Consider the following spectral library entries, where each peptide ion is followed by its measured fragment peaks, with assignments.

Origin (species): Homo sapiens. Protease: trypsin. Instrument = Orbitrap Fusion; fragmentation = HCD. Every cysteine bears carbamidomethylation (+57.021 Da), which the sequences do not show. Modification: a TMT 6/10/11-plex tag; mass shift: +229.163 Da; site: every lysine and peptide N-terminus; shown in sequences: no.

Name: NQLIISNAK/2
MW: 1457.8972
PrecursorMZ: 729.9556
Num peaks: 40
136.08 15
138.05 71
149.55 25
168.07 26
173.46 17
186.08 20
204.09 66
230.17 92 cleaved tag
248.18 16
265.68 31
343.25 17
344.21 28 b1+
376.28 51 y1+
433.30 29
447.31 15 y2+
472.27 43 b2+
530.35 100
557.36 14 a3+
561.36 18 y3+
585.36 60 b3+
617.38 43
631.35 15
648.39 52 y4+
687.50 17
698.44 63 b4+
699.43 22
721.45 65 prec-NH3++
761.47 62 y5+
762.41 14
811.52 36 b5+
874.56 41 y6+
948.48 21
987.64 23 y7+
1115.70 15 y8+
1118.59 27
1300.79 16
1301.78 44
1302.76 41
1304.78 44
1305.73 30
Certainty: 0.99

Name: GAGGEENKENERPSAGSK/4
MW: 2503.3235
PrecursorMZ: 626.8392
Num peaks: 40
173.45 6
173.46 4
230.17 12 cleaved tag
248.18 6
388.23 3 y6++
466.28 5 y7++
520.33 7 y3+
567.97 4
577.30 17 b12+++
587.82 8 y9++
591.37 4 y4+
592.33 8 y12+++
601.32 7 b5+
609.32 4
612.33 3
615.84 3
619.34 3
622.33 7 prec-H2O++++
622.59 15 prec-NH3++++
622.84 13 prec-NH3++++ 13C
635.35 5 y13+++
665.85 6 b9++
678.41 3 y5+
716.37 8 y16+++
722.88 4 b10++
730.36 4 b6+
759.06 13
775.45 18 y6+
777.07 6
777.74 11
782.41 4
782.74 47
783.07 100
787.40 7 b11++
795.91 3
856.93 7 b12-NH3++
1087.03 3
1094.54 4
1095.54 9
1098.55 4
Certainty: 0.99